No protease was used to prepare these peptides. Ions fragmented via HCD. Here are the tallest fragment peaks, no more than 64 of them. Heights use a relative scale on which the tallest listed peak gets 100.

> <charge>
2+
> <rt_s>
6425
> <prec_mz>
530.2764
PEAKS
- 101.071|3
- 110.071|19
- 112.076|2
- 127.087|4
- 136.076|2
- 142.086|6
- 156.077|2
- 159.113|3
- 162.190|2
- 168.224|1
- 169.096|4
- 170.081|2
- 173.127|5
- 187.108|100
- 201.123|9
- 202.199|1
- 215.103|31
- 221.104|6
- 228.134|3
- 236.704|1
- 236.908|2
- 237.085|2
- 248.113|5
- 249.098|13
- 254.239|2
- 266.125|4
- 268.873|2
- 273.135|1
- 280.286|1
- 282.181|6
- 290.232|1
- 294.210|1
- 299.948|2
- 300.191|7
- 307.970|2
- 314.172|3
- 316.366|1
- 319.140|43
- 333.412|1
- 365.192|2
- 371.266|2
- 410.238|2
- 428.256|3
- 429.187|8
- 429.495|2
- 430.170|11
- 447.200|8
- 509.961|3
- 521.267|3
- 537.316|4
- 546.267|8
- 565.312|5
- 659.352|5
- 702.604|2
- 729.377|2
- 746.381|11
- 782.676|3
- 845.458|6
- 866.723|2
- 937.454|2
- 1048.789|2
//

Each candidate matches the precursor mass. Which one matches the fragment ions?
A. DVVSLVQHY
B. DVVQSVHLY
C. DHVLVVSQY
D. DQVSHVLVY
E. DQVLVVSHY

Which one? A, DVVSLVQHY. The b and y ions that match come to 8 for A, 4 for B, 0 for C, 0 for D and 1 for E.

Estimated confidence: 99%
Peaks accounted for: 187.108 is a(2) | 319.140 is y(2) | 215.103 is b(2) | 110.071 is imm(H) | 746.381 is y(6) | 430.170 is y(3)-NH3 | 201.123 is SL internal | 429.187 is y(3)-H2O | 447.200 is y(3) | 546.267 is y(4) | 300.191 is VSL internal | 282.181 is VSL-H2O internal | 845.458 is y(7) | 659.352 is y(5) | 173.127 is SL-CO internal | 266.125 is QH internal | 228.134 is VQ internal | 314.172 is b(3) | 521.267 is prec-H2O^2+ | 101.071 is imm(Q) | 136.076 is imm(Y) | 365.192 is VQH internal